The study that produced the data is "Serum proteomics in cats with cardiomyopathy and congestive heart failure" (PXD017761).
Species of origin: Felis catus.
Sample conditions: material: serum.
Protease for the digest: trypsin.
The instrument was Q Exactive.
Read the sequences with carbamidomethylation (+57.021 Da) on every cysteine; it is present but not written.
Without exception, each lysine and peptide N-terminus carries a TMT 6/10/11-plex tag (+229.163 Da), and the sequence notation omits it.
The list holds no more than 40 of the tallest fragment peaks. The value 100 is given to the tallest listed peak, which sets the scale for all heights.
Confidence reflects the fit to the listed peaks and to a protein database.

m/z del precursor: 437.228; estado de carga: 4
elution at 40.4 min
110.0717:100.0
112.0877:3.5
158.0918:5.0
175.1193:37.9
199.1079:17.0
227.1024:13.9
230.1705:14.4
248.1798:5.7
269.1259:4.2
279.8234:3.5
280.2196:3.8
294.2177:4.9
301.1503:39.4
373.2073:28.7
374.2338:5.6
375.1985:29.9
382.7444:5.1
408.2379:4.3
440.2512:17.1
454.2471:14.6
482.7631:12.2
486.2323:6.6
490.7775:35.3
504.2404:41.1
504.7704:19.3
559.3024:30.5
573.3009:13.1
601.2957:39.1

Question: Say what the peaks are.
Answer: y(1) at 175.1193; y(3) at 375.1985; y(4) at 504.2404; y(5) at 601.2957; y(5)²⁺ at 301.1503; b(1)²⁺ at 294.2177; b(2)²⁺ at 374.2338; b(3)²⁺ at 454.2471; b(4)²⁺ at 504.7704; b(5)²⁺ at 573.3009; y(1)-NH3 at 158.0918; y(4)-H2O at 486.2323; PE-CO internal at 199.1079; PE internal at 227.1024; imm(H) at 110.0717; imm(R-NH3) at 112.0877; intact tag at 230.1705

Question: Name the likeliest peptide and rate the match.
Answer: {"KCCTHPEAER": "confident, 99%"}

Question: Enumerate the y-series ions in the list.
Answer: y1, y3, y4 and y5.